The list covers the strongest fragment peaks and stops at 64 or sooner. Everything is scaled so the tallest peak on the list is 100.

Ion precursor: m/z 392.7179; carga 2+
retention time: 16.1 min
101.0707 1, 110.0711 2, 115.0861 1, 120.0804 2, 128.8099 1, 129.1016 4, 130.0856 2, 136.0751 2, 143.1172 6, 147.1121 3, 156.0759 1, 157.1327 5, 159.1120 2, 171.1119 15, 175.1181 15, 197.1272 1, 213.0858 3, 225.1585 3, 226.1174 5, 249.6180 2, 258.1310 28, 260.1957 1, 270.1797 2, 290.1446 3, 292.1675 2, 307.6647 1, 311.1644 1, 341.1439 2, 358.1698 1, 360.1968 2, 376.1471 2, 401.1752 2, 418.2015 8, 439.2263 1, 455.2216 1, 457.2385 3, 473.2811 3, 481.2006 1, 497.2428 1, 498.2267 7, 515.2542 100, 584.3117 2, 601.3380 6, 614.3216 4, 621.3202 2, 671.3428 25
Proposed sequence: LGVPQDR [0.99]
Precursor error: -3.4 ppm
Backbone bonds with an ion: 6 of 6
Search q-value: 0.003
Protein match: L-dopachrome isomerase (LOC116288847, A0A6P8HG44)
Protein positions: 88-94
Observed mass: 783.421 Da
Termini: one end was not made by the enzyme
Residues whose order the peaks leave open: none
Peak assignments:
mz,ion
515.2542,y4
258.1310,y4^2
671.3428,y6
171.1119,b2
175.1181,y1
418.2015,y3
498.2267,y4-NH3
143.1172,a2
226.1174,PQ internal
614.3216,y5
290.1446,y2
249.6180,y4-NH3^2
270.1797,b3
341.1439,PQD internal
401.1752,y3-NH3
197.1272,VP internal
101.0707,Imm-Q
307.6647,y5^2
497.2428,y4-H2O

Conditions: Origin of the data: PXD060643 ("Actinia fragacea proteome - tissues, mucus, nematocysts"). The biological source of the sample is Actinia fragacea. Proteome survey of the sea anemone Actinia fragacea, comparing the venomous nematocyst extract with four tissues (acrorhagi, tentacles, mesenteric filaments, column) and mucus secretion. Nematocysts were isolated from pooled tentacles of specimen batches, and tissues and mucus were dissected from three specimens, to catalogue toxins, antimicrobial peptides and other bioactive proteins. Experimental condition: extract: SDT buffer protein extract, trypsin digest. Protease used: trypsin. Mass spectrometer Q Exactive HF, fragmentation HCD.